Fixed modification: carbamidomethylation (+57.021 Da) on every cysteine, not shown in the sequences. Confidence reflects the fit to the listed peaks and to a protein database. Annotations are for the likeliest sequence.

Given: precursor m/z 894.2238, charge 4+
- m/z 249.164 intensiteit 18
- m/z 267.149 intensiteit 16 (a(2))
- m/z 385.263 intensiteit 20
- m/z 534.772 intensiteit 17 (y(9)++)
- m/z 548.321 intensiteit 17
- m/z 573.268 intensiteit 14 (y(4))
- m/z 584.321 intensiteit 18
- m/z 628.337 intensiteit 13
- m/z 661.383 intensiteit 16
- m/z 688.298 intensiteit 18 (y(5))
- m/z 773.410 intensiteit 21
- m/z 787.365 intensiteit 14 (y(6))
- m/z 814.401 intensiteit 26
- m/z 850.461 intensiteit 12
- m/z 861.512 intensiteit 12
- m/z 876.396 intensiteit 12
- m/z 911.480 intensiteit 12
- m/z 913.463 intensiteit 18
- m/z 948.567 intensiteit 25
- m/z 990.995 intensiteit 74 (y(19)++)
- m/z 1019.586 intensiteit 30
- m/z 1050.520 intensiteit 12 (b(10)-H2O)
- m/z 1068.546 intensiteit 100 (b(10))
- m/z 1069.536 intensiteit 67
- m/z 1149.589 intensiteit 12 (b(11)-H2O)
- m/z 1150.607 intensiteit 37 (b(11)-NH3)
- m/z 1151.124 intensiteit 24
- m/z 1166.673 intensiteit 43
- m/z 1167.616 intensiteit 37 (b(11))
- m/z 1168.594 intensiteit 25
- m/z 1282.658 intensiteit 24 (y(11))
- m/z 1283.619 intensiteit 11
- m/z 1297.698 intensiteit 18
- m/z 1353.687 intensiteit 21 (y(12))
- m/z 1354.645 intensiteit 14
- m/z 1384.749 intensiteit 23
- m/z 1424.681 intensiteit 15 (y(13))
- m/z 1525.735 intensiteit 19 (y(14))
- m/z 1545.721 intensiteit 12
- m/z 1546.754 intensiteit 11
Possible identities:
  FFTSGTVTVQVLEAIPTSGLTAADVPALVDTCHR	60%

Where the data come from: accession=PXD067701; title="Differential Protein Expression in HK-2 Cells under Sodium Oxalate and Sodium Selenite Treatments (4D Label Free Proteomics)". The sample material stems from Homo sapiens. Urea lysis, FASP trypsin digestion; nanoLC (EASY nLC 1200, 30 cm C18, 150 min gradient) on Q Exactive HF-X, data-dependent acquisition, HCD top 60. Recorded for this sample: strain: HK-2; material: cells; treatment: sodium oxalate. Enzymatic digestion was performed using trypsin. MS2 fragmentation method: HCD.